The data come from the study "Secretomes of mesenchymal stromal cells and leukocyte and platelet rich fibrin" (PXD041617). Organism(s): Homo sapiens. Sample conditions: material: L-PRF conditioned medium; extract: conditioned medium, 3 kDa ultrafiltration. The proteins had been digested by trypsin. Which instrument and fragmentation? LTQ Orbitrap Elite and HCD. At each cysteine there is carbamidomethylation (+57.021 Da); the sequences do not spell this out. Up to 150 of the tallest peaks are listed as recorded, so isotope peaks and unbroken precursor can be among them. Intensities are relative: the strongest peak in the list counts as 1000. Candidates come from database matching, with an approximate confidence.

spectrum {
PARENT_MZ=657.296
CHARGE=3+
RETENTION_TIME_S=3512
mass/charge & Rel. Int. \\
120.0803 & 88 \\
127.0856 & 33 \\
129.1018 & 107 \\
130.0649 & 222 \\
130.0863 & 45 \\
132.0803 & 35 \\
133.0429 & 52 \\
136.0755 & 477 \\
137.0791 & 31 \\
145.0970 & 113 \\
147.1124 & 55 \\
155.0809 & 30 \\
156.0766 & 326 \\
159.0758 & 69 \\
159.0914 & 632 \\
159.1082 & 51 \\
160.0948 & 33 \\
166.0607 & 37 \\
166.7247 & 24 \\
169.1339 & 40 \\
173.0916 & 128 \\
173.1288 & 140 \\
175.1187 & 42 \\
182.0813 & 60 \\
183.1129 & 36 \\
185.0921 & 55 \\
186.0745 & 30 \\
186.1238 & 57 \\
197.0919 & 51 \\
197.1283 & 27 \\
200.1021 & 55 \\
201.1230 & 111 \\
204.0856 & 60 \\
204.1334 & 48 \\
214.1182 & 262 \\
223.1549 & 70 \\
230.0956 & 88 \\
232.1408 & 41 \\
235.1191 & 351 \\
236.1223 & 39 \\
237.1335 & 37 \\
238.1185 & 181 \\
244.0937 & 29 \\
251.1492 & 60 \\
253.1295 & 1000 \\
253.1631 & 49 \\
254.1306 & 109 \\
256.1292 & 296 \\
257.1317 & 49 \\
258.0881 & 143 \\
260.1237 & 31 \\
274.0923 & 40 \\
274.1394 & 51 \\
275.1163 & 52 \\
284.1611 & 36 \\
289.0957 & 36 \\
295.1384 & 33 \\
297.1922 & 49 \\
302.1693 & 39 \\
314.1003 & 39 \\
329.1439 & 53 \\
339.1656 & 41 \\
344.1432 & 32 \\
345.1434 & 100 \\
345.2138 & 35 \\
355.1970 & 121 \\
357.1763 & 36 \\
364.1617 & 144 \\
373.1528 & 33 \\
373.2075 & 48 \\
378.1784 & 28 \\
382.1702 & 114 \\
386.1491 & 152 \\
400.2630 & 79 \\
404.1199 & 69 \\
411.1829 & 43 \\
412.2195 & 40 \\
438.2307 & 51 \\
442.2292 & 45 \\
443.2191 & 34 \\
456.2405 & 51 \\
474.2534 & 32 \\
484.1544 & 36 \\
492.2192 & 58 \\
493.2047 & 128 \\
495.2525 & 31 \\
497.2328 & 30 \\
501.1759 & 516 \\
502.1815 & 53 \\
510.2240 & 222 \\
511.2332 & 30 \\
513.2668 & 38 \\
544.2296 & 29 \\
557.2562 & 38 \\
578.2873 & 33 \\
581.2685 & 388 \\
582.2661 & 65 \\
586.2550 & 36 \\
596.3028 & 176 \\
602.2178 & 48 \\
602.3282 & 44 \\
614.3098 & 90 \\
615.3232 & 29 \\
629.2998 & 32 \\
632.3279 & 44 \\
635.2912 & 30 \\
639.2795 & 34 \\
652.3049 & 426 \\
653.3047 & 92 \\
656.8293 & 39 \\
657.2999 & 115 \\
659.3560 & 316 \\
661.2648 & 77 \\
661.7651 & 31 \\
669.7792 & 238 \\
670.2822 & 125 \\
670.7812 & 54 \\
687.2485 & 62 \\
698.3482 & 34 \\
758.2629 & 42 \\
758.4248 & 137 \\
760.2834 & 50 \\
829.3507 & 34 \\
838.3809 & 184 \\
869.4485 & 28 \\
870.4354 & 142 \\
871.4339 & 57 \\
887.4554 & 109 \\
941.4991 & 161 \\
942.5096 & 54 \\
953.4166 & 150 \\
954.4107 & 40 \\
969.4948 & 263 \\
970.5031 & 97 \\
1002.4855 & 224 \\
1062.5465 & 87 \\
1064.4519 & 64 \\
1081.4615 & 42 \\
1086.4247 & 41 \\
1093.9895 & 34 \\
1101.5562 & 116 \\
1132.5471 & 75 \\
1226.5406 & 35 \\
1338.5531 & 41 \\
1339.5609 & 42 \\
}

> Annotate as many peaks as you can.
133.0429: Imm-C(cam), 145.0970: a2, 155.0809: b2-H2O, 156.0766: y1, 159.0758: internal TG, 159.0914: Imm-W, 160.0948: Imm-W 13C, 173.0916: b2, 173.1288: internal TV-CO, 183.1129: internal TV-H2O, 200.1021: internal AQ, 201.1230: internal TV, 230.0956: internal PC-CO, 235.1191: y2-H2O, 236.1223: y2-H2O 13C, 244.0937: internal QD, 253.1295: y2, 254.1306: y2 13C, 256.1292: b3-H2O, 257.1317: b3-H2O 13C, 258.0881: internal PC, 260.1237: internal TGT, 274.1394: b3, 284.1611: internal TTV-H2O, 289.0957: internal CQ, 302.1693: internal TTV, 329.1439: internal AQE, 345.2138: a4, 355.1970: b4-H2O, 357.1763: internal TGTP, 364.1617: y3-H2O, 373.1528: internal DWA, 373.2075: b4, 382.1702: y3, 386.1491: internal PCQ, 404.1199: internal CQD, 411.1829: y7-NH3++, 456.2405: b5-H2O, 474.2534: b5, 492.2192: y4-H2O, 493.2047: y4-NH3, 501.1759: internal PCQD, 502.1815: internal PCQD 13C, 510.2240: y4, 513.2668: b6-H2O, 581.2685: y5, 614.3098: b7-H2O, 632.3279: b7, 652.3049: y6, 653.3047: y6 13C, 661.2648: y11-NH3++, 661.7651: y11-NH3++ 13C, 669.7792: y11++, 670.2822: y11++ 13C, 670.7812: y11++ 13C2, 838.3809: y7, 953.4166: y8, 1064.4519: y9-NH3, 1081.4615: y9, 1338.5531: y11, 1339.5609: y11 13C

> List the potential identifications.
ATTVTGTPCQDWAAQEPH - 0.99